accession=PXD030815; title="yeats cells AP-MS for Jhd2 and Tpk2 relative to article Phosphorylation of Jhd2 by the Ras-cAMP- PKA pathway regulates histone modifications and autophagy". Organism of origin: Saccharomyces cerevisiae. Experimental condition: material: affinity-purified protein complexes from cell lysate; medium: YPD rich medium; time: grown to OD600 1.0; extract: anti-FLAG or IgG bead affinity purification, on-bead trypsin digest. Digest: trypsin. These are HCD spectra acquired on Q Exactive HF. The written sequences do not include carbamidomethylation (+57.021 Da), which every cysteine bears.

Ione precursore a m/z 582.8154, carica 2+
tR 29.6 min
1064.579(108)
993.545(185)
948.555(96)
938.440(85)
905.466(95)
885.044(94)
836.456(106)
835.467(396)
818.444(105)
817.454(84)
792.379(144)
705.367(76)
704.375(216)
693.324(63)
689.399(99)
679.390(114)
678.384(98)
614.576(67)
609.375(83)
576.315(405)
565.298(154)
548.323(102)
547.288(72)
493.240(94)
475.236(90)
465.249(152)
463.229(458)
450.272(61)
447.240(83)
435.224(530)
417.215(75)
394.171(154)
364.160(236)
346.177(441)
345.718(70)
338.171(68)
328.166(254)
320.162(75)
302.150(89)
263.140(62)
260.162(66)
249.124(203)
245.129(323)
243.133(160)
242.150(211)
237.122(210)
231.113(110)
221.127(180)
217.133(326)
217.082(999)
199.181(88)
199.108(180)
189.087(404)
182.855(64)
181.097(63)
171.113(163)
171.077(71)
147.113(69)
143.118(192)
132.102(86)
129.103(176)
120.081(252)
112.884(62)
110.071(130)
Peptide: SEIPEHVIQL [0.99]
PTMs: none
Monoisotopic mass: 1163.6186 Da
Precursor error: -2.1 ppm
Share of listed intensity explained: 41%
Backbone bonds with an ion: 7 of 9
Taxon: Saccharomyces cerevisiae
Measured neutral mass: 1163.616 Da
Annotation:
m/z 110.071: imm H
m/z 132.102: y1
m/z 189.087: a2
m/z 217.082: b2
m/z 242.150: y2-H2O
m/z 243.133: y2-NH3
m/z 260.162: y2
m/z 364.160: internal-PEH
m/z 463.229: internal-PEHV
m/z 576.315: internal-PEHVI
m/z 609.375: y5
m/z 693.324: b6
m/z 704.375: internal-PEHVIQ
m/z 792.379: b7
m/z 817.454: y7-H2O
m/z 818.444: y7-NH3
m/z 835.467: y7
m/z 905.466: b8
m/z 948.555: y8